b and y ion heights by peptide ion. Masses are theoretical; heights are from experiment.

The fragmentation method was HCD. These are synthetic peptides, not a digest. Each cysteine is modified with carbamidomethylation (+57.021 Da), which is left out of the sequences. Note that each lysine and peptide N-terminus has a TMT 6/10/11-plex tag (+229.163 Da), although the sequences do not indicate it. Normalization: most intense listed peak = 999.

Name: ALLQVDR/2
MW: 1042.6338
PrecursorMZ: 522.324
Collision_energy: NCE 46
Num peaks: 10
175.119 999 y1
290.146 70 y2
301.207 509 b1
389.214 50 y3
414.291 769 b2
517.273 50 y4
527.375 519 b3
630.357 60 y5
655.434 210 b4
743.441 50 y6

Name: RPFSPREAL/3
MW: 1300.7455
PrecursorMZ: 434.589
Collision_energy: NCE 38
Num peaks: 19
132.102 633 y1
193.639 464 b1^2
203.139 197 y2
242.166 28 b2^2
315.700 84 b3^2
359.216 605 b4^2
386.271 141 b1
407.742 70 b5^2
458.748 113 y8^2
485.793 56 b6^2
488.283 98 y4
550.314 42 b7^2
585.336 999 y5
585.833 14 b8^2
672.367 563 y6
717.424 28 b4
814.477 28 b5
819.436 169 y7
916.489 324 y8

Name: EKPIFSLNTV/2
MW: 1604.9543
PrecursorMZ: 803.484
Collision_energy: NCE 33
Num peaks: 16
219.134 80 y2
333.177 40 y3
359.213 70 b1
537.342 240 b5^2
580.858 589 b6^2
637.400 480 b7^2
694.421 999 b8^2
716.471 120 b2
744.945 529 b9^2
890.498 20 y8
926.608 80 b4
1073.676 90 b5
1160.708 100 b6
1247.756 20 y9
1273.792 80 b7
1387.835 40 b8

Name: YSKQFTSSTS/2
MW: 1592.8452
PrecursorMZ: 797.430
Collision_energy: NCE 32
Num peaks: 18
207.098 60 y2
381.162 10 y4
393.234 210 b1
480.266 80 b2
482.209 20 y5
556.829 470 b5^2
607.353 699 b6^2
650.869 719 b7^2
694.385 999 b8^2
744.909 879 b9^2
837.523 80 b3
965.582 100 b4
1112.651 100 b5
1114.594 80 y8
1201.626 260 y9
1213.698 70 b6
1300.730 30 b7
1387.762 30 b8

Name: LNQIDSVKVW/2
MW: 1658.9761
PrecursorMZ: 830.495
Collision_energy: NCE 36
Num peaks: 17
304.166 20 y2
343.254 350 b1
457.297 260 b2
585.356 460 b3
661.423 430 y3
678.916 999 b8^2
698.440 250 b4
728.450 460 b9^2
760.492 130 y4
813.467 909 b5
847.524 589 y5
900.499 430 b6
962.551 310 y6
999.567 360 b7
1075.635 180 y7
1203.693 120 y8
1317.736 260 y9

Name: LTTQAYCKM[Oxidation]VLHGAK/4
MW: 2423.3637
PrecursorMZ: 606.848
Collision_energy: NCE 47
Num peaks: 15
321.200 250 y4^2
343.254 280 b1
376.276 340 y1
444.302 250 b2
447.313 270 y2
504.334 999 y3
545.350 240 b3
641.393 290 y4
673.408 380 b4
712.902 230 b8^2
744.445 280 b5
786.420 20 b9^2
853.546 10 y6
907.509 80 b6
1067.539 30 b7

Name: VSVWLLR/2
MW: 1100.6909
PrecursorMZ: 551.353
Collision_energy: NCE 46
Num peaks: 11
175.119 999 y1
288.203 110 y2
329.239 270 b1
401.287 70 y3
416.271 679 b2
515.339 959 b3
587.366 80 y4
686.435 50 y5
701.418 440 b4
773.467 140 y6
814.502 80 b5